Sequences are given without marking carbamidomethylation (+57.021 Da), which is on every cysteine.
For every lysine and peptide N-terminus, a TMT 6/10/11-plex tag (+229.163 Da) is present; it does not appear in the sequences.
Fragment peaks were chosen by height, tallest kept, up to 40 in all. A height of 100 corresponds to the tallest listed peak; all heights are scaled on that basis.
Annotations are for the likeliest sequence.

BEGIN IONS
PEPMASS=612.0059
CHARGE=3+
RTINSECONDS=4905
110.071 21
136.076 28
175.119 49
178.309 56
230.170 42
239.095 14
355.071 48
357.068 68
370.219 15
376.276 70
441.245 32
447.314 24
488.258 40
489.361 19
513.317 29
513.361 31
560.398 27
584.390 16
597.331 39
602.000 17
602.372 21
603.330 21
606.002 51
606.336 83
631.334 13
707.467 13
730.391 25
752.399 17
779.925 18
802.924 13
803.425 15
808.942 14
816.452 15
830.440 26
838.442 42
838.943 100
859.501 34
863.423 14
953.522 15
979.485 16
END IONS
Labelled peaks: 606.336 p-NH3 3+, 606.002 p-H2O 3+, 175.119 y1, 230.170 tag ion, 488.258 b7 2+, 859.501 y8, 730.391 b12 2+, 602.372 b4, 110.071 imm H, 779.925 b13 2+, 752.399 y14 2+, 979.485 y9-NH3, 370.219 b5 2+
Sequence: TALSHVDNLISGVTR with a sodium ion in place of a proton (+21.982 Da); the site is not settled (confidence 90%)
Neutral mass: 1832.996 Da

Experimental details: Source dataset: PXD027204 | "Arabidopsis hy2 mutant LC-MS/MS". The sample was taken from Arabidopsis thaliana. The sample: strain: Col-4; material: seedlings; genotype: wild type; medium: half-strength Murashige and Skoog, 1% sucrose, agar; fraction: 5. The proteins were cleaved with trypsin. MS instrument: Orbitrap Fusion Lumos | fragmentation: HCD.